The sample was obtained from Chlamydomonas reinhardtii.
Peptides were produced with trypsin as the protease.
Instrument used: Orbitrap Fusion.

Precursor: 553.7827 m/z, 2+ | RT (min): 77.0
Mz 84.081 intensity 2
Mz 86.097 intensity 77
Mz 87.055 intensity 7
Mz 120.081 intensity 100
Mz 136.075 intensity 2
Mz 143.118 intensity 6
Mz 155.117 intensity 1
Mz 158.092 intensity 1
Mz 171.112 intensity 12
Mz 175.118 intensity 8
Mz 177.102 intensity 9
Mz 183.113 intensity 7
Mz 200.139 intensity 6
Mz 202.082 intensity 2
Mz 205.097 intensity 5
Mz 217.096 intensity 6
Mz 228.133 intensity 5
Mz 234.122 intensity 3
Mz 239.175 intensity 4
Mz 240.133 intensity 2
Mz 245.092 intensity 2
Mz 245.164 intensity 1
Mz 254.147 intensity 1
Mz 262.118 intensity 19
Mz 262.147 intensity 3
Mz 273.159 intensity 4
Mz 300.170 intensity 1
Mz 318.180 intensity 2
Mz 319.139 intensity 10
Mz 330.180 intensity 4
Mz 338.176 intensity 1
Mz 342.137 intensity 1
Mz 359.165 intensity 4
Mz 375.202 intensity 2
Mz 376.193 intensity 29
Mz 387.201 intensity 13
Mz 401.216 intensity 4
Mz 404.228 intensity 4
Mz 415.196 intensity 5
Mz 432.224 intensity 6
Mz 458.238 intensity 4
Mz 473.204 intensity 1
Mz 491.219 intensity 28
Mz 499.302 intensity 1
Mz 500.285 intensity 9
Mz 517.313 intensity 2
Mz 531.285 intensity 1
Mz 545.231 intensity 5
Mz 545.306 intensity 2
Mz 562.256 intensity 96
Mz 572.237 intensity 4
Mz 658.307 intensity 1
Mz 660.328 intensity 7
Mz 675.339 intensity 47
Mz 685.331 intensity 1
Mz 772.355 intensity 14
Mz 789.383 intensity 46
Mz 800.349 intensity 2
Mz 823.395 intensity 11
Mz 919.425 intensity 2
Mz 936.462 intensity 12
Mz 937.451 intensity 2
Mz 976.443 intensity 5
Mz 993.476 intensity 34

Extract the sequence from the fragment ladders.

Precursor m/z = 553.7827, charge = 2+, neutral mass = 1105.551 Da.

In the y series, reading runs from the C-terminus and begins at water plus a proton (19.018):
y1 175.118: +156.100 = R
y2 262.147: +87.029 = S
y3 376.193: +114.046 = N
y4 491.219: +115.026 = D
y5 562.256: +71.037 = A
y6 675.339: +113.083 = L/I
y7 789.383: +114.044 = N
y9 993.476: +204.093 = a gap that could be F + G
The last y ion falls 113.08 short of MH+, which corresponds to L/I

The b ladder begins at 1.007 (a proton) and is read from the N-terminus:
b2 171.112: +170.105 = a gap that could be A + V, or G + L/I
b3 318.180: +147.068 = F
b4 432.224: +114.044 = N
b5 545.306: +113.082 = L/I

b 171.112 plus y 993.476 differs from the neutral mass plus two protons by 57.02 = G

The peptide LGFNLADNSR is the match, with a theoretical mass of 1105.552 Da. The steps do not tell L from I, so the letters chosen there are not shown by the ladders.

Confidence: almost certain, 99%
Assigned peaks:
86.097	imm(L/I)
87.055	imm(N)
120.081	imm(F)
143.118	a2
158.092	y1-NH3
171.112	b2
175.118	y1
177.102	internal GF-CO
200.139	internal NL-CO
202.082	internal NS
205.097	internal GF
228.133	internal NL
234.122	internal FN-CO
262.118	internal FN
262.147	y2
300.170	b3-H2O
318.180	b3
319.139	internal GFN
338.176	y6++
359.165	y3-NH3
375.202	internal FNL
376.193	y3
404.228	a4
415.196	b4-NH3
432.224	b4
473.204	y4-H2O
491.219	y4
517.313	a5
545.231	y5-NH3
545.306	b5
562.256	y5
658.307	y6-NH3
675.339	y6
772.355	y7-NH3
789.383	y7
919.425	y8-NH3
976.443	y9-NH3
993.476	y9